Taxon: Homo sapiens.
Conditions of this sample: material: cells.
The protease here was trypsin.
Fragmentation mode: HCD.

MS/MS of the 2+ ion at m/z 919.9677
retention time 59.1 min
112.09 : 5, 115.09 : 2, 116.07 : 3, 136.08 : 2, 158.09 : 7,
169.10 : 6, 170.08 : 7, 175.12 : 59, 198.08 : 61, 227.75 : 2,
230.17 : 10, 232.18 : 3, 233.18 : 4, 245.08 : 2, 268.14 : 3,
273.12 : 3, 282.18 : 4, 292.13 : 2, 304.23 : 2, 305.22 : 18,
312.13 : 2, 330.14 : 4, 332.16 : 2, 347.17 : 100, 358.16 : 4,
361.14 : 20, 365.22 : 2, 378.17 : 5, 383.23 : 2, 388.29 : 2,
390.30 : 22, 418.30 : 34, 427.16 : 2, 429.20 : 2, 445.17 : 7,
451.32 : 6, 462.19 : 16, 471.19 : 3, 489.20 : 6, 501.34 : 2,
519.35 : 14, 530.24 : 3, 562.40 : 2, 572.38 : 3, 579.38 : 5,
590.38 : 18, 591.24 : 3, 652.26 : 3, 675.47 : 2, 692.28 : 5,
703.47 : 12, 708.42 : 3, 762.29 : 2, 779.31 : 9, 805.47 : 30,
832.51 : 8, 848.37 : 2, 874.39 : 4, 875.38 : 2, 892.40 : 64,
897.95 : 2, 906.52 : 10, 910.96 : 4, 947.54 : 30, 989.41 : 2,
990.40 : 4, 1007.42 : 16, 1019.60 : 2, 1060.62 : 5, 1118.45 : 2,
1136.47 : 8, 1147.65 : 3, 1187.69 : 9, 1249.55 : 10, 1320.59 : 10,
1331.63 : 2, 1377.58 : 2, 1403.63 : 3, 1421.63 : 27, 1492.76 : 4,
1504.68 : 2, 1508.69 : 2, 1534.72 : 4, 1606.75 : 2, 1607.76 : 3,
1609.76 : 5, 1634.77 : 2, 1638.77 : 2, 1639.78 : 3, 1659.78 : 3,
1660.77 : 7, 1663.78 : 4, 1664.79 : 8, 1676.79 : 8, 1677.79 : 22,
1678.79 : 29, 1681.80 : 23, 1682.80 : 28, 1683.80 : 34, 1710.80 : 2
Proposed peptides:
  [TMTpro]-ITALEDISTEDGDR | 99%
Mods: a TMTpro tag on the N-terminus | Chemical formula: C70[13C]7H128N18[15N]2O31 | Calculated monoisotopic mass: 1837.9230 Da | Backbone bonds with an ion: 12 of 13 | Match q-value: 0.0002 | Source protein: Centromere/kinetochore protein zw10 homolog (ZW10, O43264) | Neutral mass: 1837.921 Da
Explained peaks: 175.12 (y1 +R), 347.17 (y3 +GD), 462.19 (y4 +D), 591.24 (y5 +E), 692.28 (y6 +T), 779.31 (y7 +S), 892.40 (y8 +I), 1007.42 (y9 +D), 1136.47 (y10 +E), 1249.55 (y11 +L), 1320.59 (y12 +A), 1421.63 (y13 +T), 418.30 (b1 +[TMTpro]-I), 519.35 (b2 +T), 590.38 (b3 +A), 703.47 (b4 +L), 832.51 (b5 +E), 947.54 (b6 +D), 1060.62 (b7 +I), 1147.65 (b8 +S), 1492.76 (b11 +TED), 158.09 (y1-NH3), 273.12 (y2-NH3), 330.14 (y3-NH3), 445.17 (y4-NH3), 762.29 (y7-NH3), 874.39 (y8-H2O), 875.38 (y8-NH3), 989.41 (y9-H2O), 990.40 (y9-NH3), 1118.45 (y10-H2O), 1403.63 (y13-H2O), 501.34 (b2-H2O), 572.38 (b3-H2O), 390.30 (a1), 675.47 (a4), 910.96 (precursor-H2O²⁺), 245.08 (internal ED), 358.16 (internal LED), 429.20 (internal ALED), 112.09 (R-NH3 immonium), 305.22 (whole tag)